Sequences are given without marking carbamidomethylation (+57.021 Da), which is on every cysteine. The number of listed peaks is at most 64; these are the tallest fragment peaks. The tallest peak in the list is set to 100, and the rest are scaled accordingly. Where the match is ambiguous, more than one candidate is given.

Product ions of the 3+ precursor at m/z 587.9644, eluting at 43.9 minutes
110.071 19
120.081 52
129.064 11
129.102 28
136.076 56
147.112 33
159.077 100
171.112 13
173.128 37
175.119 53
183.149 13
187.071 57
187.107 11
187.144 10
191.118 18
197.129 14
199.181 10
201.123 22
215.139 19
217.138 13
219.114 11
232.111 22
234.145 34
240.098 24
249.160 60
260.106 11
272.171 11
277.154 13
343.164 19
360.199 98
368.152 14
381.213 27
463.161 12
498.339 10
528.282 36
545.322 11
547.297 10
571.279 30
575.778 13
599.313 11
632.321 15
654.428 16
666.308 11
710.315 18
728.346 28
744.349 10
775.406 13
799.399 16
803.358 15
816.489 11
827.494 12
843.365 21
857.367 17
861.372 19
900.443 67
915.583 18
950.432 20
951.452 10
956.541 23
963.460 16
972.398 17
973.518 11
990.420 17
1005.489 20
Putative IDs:
1. EQQILTVFHENFEK | fairly confident, 90%
Modifications: none
Calculated monoisotopic mass: 1760.8733 Da
Mass error: -1.1 ppm
Share of listed intensity explained: 16%
Bond coverage: 6 of 13
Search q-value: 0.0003
Protein: Endoribonuclease LACTB2 (LACTB2, Q1LZ83)
Organism: Bos taurus
Neutral mass: 1760.871 Da
Assigned peaks:
m/z 147.112: y1
m/z 666.308: y5
m/z 803.358: y6
m/z 950.432: y7
m/z 575.778: y9²⁺
m/z 632.321: y10²⁺
m/z 129.102: y1-H2O
m/z 240.098: b2-H2O
m/z 368.152: b3-H2O
m/z 110.071: imm(H)
m/z 120.081: imm(F)

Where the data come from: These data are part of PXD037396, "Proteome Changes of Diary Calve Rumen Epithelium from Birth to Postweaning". Derived from Bos taurus. Proteolytic enzyme: trypsin. These are HCD spectra acquired on Q Exactive HF.